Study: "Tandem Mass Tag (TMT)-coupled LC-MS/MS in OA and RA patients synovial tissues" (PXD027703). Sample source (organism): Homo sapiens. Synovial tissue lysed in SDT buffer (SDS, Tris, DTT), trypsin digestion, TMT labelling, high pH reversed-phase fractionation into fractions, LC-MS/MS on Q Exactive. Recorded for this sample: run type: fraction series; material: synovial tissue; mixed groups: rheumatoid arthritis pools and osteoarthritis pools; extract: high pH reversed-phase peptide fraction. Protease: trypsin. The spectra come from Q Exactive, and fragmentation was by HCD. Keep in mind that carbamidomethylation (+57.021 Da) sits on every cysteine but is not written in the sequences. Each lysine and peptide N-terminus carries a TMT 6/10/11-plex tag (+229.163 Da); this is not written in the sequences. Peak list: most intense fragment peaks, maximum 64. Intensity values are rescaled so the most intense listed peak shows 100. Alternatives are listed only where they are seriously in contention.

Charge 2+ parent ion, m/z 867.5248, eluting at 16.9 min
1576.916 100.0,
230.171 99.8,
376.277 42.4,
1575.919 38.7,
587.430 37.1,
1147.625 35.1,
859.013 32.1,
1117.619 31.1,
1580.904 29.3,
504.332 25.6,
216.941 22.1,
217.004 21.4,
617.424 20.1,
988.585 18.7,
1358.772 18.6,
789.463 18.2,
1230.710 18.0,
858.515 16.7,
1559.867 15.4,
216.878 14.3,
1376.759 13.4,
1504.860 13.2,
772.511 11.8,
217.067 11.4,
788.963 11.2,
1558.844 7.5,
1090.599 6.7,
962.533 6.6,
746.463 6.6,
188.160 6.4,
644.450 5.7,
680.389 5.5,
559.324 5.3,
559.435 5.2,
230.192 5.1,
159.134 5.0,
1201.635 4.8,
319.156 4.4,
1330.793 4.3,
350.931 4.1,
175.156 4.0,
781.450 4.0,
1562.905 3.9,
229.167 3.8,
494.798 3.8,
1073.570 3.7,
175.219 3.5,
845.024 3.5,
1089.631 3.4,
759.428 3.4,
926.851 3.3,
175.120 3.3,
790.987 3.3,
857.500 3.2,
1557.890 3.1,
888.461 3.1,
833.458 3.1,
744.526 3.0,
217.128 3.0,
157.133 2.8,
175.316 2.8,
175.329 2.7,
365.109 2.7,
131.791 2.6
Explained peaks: 376.277 y1 +K | 504.332 y2 +Q | 617.424 y3 +I | 746.463 y4 +E | 962.533 y6 +SE | 1090.599 y7 +Q | 1147.625 y8 +G | 587.430 b1 +K | 644.450 b2 +G | 772.511 b3 +Q | 988.585 b5 +SE | 494.798 b5 2+ | 1117.619 b6 +E | 559.324 b6 2+ | 1230.710 b7 +I | 1358.772 b8 +Q | 857.500 y5-H2O | 1073.570 y7-NH3 | 559.435 a1 | 744.526 a3 | 1089.631 a6 | 858.515 precursor-H2O 2+ | 859.013 precursor-NH3 2+ | 230.171 whole tag
Peptide candidates:
* KGQSEEIQK 99%
Modifications: only the fixed ones
Theoretical neutral mass: 1733.0292 Da
Cleavages seen: 7 of 8
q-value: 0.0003
Protein: Large ribosomal subunit protein eL24 (RPL24, P83731)